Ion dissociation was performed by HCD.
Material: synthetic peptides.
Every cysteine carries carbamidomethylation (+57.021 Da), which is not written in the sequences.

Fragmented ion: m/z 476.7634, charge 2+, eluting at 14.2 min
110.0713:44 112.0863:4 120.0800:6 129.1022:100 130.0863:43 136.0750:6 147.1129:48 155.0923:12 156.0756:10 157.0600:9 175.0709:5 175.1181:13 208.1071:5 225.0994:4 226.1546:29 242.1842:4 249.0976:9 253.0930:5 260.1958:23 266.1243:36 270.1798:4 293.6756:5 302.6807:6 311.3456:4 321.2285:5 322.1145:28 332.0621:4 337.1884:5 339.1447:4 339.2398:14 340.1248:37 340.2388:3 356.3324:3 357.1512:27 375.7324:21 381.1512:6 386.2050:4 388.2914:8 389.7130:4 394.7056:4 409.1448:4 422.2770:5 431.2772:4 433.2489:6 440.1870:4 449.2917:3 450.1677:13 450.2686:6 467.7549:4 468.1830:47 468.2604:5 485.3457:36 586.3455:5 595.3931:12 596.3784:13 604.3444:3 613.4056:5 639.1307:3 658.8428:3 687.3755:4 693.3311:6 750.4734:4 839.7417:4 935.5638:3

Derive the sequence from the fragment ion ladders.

Precursor: m/z 476.7634; charge: 2+; neutral mass: 951.512 Da.

y ladder, read from the C-terminal end, beginning with water plus a proton (19.018):
y1 147.1129: +128.0951 = K
y2 260.1958: +113.0829 = L/I
y3 388.2914: +128.0956 = K
y4 485.3457: +97.0543 = P
y5 613.4056: +128.0599 = Q
From the last y ion to the whole peptide (MH+): 339.11 = residues left unassigned

b series, read from the N-terminus, starting from a proton (1.007):
b ion 340.1248: +339.1175 = residues left unassigned
b ion 468.1830: +128.0582 = Q
b ion 693.3311: +225.1481 = a gap consistent with K + P
Subtracting water and the last b ion from MH+: 241.18 = a gap consistent with K + L/I

Sequence with mass gaps: [gap 339.1175]QPKLK. I and L are not distinguished.

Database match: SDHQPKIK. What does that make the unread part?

339.1175: SDH, 339.118 by calculation
Calculated mass 951.514 Da; observed 951.512 Da.

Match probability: 99%
Peak annotations:
110.0713 → immonium H
129.1022 → y1-H2O
130.0863 → y1-NH3
147.1129 → y1
175.0709 → a2
225.0994 → int DH-CO
226.1546 → int PK
242.1842 → y2-H2O
253.0930 → int DH
260.1958 → y2
266.1243 → int HQ
322.1145 → b3-H2O
339.2398 → int PKI
340.1248 → b3
375.7324 → y6++
381.1512 → int DHQ
388.2914 → y3
394.7056 → b7-H2O++
433.2489 → y7++
440.1870 → a4
450.1677 → b4-H2O
467.7549 → prec-H2O++
468.1830 → b4
468.2604 → prec-H2O++ M+1
485.3457 → y4
596.3784 → y5-NH3
613.4056 → y5
693.3311 → b6